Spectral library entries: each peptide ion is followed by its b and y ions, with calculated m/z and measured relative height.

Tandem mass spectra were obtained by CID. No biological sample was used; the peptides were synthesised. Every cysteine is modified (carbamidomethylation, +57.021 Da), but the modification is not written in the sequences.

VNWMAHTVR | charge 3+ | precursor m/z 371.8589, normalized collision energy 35
137.597[0.01] y(2)^2
175.119[0.22] y(1)
188.121[0.01] y(3)^2
214.119[1.00] b(2)
256.651[0.10] y(4)^2
274.187[0.05] y(2)
292.169[0.48] y(5)^2
357.689[0.82] y(6)^2
370.171[0.01] b(6)^2
375.235[0.12] y(3)
400.198[0.10] b(3)
420.695[0.02] b(7)^2
470.229[0.01] b(8)^2
512.294[0.09] y(4)
531.238[0.02] b(4)
583.331[0.21] y(5)
602.276[0.01] b(5)
714.372[0.08] y(6)
840.382[0.01] b(7)

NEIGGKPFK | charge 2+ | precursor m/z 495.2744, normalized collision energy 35
147.113[0.01] y(1)
244.093[0.42] b(2)
260.168[0.01] y(4)^2
294.181[0.02] y(2)
300.161[0.01] b(6)^2
317.190[0.01] y(6)^2
357.177[0.37] b(3)
373.732[0.18] y(7)^2
391.234[0.15] y(3)
414.198[0.03] b(4)
422.222[0.01] b(8)^2
438.253[0.12] y(8)^2
471.220[0.01] b(5)
519.329[0.02] y(4)
576.350[0.10] y(5)
599.315[0.04] b(6)
633.372[1.00] y(6)
696.367[0.01] b(7)
746.456[0.82] y(7)
843.436[0.06] b(8)
875.499[0.01] y(8)

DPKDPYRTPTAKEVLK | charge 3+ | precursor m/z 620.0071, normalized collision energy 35
171.095[0.01] b(3)^2
180.136[0.01] y(3)^2
213.087[0.01] b(2)
228.608[0.01] b(4)^2
260.197[0.02] y(2)
277.134[0.01] b(5)^2
308.705[0.01] y(5)^2
341.182[0.14] b(3)
344.224[0.01] y(6)^2
359.265[0.02] y(3)
443.274[0.01] y(8)^2
456.209[0.13] b(4)
487.241[0.01] b(8)^2
488.308[0.01] y(4)
493.798[0.01] y(9)^2
553.262[0.01] b(5)
571.848[0.02] y(10)^2
586.291[0.02] b(10)^2
616.403[0.01] y(5)
621.809[0.01] b(11)^2
653.380[0.01] y(11)^2
687.440[0.02] y(6)
701.906[1.00] y(12)^2
716.325[0.01] b(6)
750.378[0.11] b(13)^2
759.420[0.62] y(13)^2
788.488[0.01] y(7)
799.912[0.05] b(14)^2
823.467[0.08] y(14)^2
856.454[0.04] b(15)^2
871.994[0.01] y(15)^2
872.426[0.01] b(7)
885.540[0.01] y(8)
973.474[0.01] b(8)
986.588[0.01] y(9)
1070.526[0.01] b(9)
1142.689[0.01] y(10)
1171.574[0.01] b(10)
1242.611[0.01] b(11)
1402.805[0.01] y(12)
1499.749[0.01] b(13)
1598.817[0.01] b(14)

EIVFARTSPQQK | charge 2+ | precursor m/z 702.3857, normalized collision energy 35
243.134[0.20] b(2)
275.171[0.12] y(2)
342.202[0.12] b(3)
403.230[0.04] y(3)
409.232[0.01] b(7)^2
422.735[0.01] y(7)^2
452.748[0.02] b(8)^2
458.254[0.04] y(8)^2
489.271[0.03] b(4)
500.283[0.73] y(4)
501.274[0.12] b(9)^2
531.788[0.48] y(9)^2
560.308[0.02] b(5)
565.304[0.03] b(10)^2
581.322[0.95] y(10)^2
587.315[0.17] y(5)
629.333[0.13] b(11)^2
637.864[0.54] y(11)^2
688.362[0.21] y(6)
716.409[0.20] b(6)
817.457[0.16] b(7)
844.464[0.24] y(7)
904.489[1.00] b(8)
915.501[0.37] y(8)
1001.541[0.03] b(9)
1062.569[0.57] y(9)
1129.600[0.61] b(10)
1161.637[0.31] y(10)
1257.659[0.37] b(11)
1274.722[0.01] y(11)

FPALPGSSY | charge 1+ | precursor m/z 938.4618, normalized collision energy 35
269.113[0.01] y(2)
316.166[0.02] b(3)
356.145[0.01] y(3)
413.167[0.01] y(4)
429.250[0.05] b(4)
510.219[1.00] y(5)
526.302[0.01] b(5)
583.324[0.02] b(6)
623.304[0.15] y(6)
670.356[0.06] b(7)
694.341[0.01] y(7)
757.388[0.07] b(8)
791.393[0.03] y(8)

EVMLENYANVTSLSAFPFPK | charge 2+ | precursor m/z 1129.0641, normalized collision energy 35
360.159[0.03] b(3)
391.234[0.03] y(3)
473.243[0.02] b(4)
488.287[0.60] y(4)
597.332[0.01] y(11)^2
602.285[0.06] b(5)
635.355[0.39] y(5)
654.353[0.01] y(12)^2
706.392[0.20] y(6)
716.328[0.05] b(6)
771.404[0.03] y(14)^2
793.424[0.82] y(7)
828.425[0.03] y(15)^2
879.392[0.15] b(7)
892.946[0.03] y(16)^2
906.508[0.18] y(8)
949.488[0.03] y(17)^2
950.429[0.20] b(8)
993.540[0.40] y(9)
1015.009[0.10] y(18)^2
1064.472[0.16] b(9)
1064.543[0.16] y(19)^2
1094.588[1.00] y(10)
1163.540[0.27] b(10)
1193.656[0.23] y(11)
1264.588[0.11] b(11)
1307.699[0.40] y(12)
1351.620[0.05] b(12)
1378.737[0.45] y(13)
1464.704[0.20] b(13)
1541.800[0.17] y(14)
1551.736[0.07] b(14)
1622.773[0.09] b(15)
1655.843[0.15] y(15)
1769.841[0.23] b(16)
1784.885[0.08] y(16)
1866.894[0.01] b(17)
1897.969[0.01] y(17)

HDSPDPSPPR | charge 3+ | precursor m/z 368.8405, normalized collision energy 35
127.050[0.01] b(2)^2
175.119[0.60] y(1)
185.116[0.11] y(3)^2
219.093[0.08] b(4)^2
253.093[0.02] b(2)
272.172[0.04] y(2)
277.158[1.00] y(5)^2
325.132[0.19] b(6)^2
334.672[0.02] y(6)^2
340.125[0.04] b(3)
369.224[0.01] y(3)
383.198[0.01] y(7)^2
426.714[0.01] y(8)^2
437.178[0.01] b(4)
456.257[0.05] y(4)
484.228[0.01] y(9)^2
552.205[0.65] b(5)
553.309[0.28] y(5)
649.258[0.02] b(6)
668.336[0.01] y(6)
736.290[0.02] b(7)

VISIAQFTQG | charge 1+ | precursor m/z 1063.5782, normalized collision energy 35
305.146[0.01] y(3)
413.276[0.02] b(4)
452.214[0.03] y(4)
484.313[0.04] b(5)
580.273[0.17] y(5)
612.372[0.23] b(6)
651.310[0.17] y(6)
759.440[0.46] b(7)
764.394[0.09] y(7)
851.426[0.26] y(8)
860.488[0.31] b(8)
964.510[0.01] y(9)
988.546[1.00] b(9)

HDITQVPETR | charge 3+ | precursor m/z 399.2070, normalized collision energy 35
127.050[0.01] b(2)^2
175.119[0.05] y(1)
203.108[0.01] y(3)^2
234.116[0.01] b(4)^2
251.635[0.65] y(4)^2
253.093[0.04] b(2)
276.167[0.02] y(2)
298.145[0.14] b(5)^2
301.169[0.05] y(5)^2
347.680[0.90] b(6)^2
365.198[0.03] y(6)^2
366.177[0.01] b(3)
405.209[0.02] y(3)
460.727[0.02] b(8)^2
467.225[0.07] b(4)
472.264[0.01] y(8)^2
502.262[1.00] y(4)
595.283[0.45] b(5)
601.330[0.04] y(5)
694.352[0.22] b(6)
729.389[0.01] y(6)